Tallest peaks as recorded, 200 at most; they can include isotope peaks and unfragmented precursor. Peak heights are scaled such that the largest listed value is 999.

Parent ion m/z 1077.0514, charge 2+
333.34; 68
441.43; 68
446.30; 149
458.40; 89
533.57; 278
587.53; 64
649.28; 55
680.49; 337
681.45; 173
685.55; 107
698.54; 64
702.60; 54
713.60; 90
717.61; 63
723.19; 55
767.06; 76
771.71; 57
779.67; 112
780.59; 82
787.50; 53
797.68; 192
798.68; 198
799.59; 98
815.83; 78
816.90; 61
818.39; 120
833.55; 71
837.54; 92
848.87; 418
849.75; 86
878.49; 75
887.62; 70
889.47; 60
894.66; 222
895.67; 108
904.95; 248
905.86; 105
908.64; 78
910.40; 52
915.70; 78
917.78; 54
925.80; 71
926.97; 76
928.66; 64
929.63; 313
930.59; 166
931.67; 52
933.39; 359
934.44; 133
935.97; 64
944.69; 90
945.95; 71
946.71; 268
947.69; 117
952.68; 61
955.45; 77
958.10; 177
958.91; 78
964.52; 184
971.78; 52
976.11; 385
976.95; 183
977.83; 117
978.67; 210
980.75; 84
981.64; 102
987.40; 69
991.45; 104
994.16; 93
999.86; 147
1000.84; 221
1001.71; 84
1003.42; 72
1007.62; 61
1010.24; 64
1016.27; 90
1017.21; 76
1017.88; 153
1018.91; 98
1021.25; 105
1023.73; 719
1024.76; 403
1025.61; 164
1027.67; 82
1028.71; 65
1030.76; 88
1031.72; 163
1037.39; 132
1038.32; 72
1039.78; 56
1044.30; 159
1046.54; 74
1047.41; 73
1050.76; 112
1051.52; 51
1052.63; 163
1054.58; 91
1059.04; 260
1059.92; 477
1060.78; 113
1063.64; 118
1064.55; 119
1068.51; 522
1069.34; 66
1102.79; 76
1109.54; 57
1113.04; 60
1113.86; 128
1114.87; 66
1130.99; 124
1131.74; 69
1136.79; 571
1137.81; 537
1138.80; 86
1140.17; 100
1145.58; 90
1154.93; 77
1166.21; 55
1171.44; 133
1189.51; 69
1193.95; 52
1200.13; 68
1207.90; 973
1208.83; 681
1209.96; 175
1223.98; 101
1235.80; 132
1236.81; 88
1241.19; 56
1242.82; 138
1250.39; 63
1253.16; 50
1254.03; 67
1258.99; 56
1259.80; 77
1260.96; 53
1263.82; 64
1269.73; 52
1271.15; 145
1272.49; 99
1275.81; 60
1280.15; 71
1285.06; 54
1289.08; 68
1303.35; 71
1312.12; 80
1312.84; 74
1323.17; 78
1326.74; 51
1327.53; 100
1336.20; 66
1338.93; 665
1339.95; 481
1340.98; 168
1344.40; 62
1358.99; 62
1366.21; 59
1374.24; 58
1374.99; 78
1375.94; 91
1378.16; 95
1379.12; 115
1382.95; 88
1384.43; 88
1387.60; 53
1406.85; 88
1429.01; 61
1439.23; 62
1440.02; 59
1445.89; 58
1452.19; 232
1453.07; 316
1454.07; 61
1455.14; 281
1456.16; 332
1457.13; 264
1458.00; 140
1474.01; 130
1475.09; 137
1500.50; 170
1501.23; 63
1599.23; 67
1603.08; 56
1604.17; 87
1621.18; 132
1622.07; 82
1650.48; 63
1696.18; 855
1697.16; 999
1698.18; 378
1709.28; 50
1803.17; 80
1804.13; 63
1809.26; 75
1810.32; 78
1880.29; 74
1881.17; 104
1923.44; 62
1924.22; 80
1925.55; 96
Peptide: QTDLPFLMAIEDVFSITGR - secure
Calculated mass: 2152.0874 Da | Precursor mass error: +0.4 ppm | Bond coverage: 13 of 18 | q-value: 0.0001 | Neutral mass: 2152.088 Da
Fragment ions: y3 at 333.34, b4-NH3 at 441.43, b4 at 458.40, y5 at 533.57, y6 at 680.49, y6 M+1 at 681.45, b6-NH3 at 685.55, b6 at 702.60, y7 at 779.67, b7-H2O at 797.68, b7-NH3 at 798.68, b7-NH3 M+1 at 799.59, y15 2+ at 848.87, y8 at 894.66, y8 M+1 at 895.67, b8-H2O at 928.66, b8-NH3 at 929.63, b8-NH3 M+1 at 930.59, b8 at 946.71, b8 M+1 at 947.69, y9 at 1023.73, y9 M+1 at 1024.76, prec-H2O 2+ at 1068.51, a10 at 1102.79, b10-NH3 at 1113.86, b10-NH3 M+1 at 1114.87, y10 at 1136.79, y11 at 1207.90, y11 M+1 at 1208.83, b11-NH3 at 1242.82, b11 at 1259.80, b11 M+1 at 1260.96, y12 at 1338.93, y12 M+1 at 1339.95, b12 at 1374.99, b13 at 1474.01, b13 M+1 at 1475.09, b14-H2O at 1603.08, y15 at 1696.18, y15 M+1 at 1697.16, b16-H2O at 1803.17, y16 at 1809.26, y16 M+1 at 1810.32, y17 at 1924.22

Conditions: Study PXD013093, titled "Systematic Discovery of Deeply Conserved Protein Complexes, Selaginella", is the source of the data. Taxon: Selaginella moellendorffii. Experimental condition: run type: fraction series; material: green tissue; extract: native protein extract, size exclusion chromatography; fraction: SEC fraction 20. Digested with trypsin. Measurements were performed with Orbitrap Fusion Lumos as the instrument. Fragment masses are of low resolution, good to about 0.5 m/z.